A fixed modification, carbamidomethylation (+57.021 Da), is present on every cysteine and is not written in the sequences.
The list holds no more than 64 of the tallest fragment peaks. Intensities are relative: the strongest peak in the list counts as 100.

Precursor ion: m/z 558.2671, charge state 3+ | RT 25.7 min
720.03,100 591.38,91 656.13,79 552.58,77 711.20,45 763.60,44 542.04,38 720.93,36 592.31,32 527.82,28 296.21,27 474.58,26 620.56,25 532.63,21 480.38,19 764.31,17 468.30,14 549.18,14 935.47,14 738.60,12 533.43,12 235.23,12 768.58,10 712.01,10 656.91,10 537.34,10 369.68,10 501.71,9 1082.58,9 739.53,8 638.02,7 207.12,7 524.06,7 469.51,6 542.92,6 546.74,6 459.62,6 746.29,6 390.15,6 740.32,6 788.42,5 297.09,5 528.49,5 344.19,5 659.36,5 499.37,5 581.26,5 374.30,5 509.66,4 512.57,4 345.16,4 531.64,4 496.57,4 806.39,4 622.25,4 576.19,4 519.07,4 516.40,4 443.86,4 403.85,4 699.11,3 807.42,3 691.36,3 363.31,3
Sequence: FSQADKEEFPEAFK 99%
Modified residues: none
Chemical formula: C77H109N17O25
Calculated monoisotopic mass: 1671.7781 Da
Bond coverage: 9 of 13
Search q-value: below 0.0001
Neutral mass: 1671.779 Da
Order taken from the database: K6-E7, P10-F13
Peak identities: y(5) (591.38), y(5) 2+ (296.21), y(6) +F (738.60), y(10) 2+ (620.56), y(11) 2+ +A (656.13), y(12) 2+ +Q (720.03), y(12) 3+ (480.38), y(13) 2+ +S (763.60), b(2) +FS (235.23), b(3) +Q (363.31), b(5) +AD (549.18), b(7) +KE (806.39), b(7) 2+ (403.85), b(8) +E (935.47), b(8) 2+ (468.30), b(9) +F (1082.58), b(9) 2+ (542.04), b(13) 2+ (764.31), b(6)-H2O (659.36), b(7)-H2O (788.42), a(2) (207.12), y(6) 2+ or y(9)-H2O 3+ (369.68), precursor-H2O 3+ (552.58), y(5) isotope (592.31)

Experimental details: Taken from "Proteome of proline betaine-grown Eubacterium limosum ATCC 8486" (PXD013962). The specimen is from Eubacterium limosum. Protease for the digest: trypsin. These spectra were measured on Orbitrap Fusion. Fragments were measured at unit resolution, so match them within 0.5 m/z.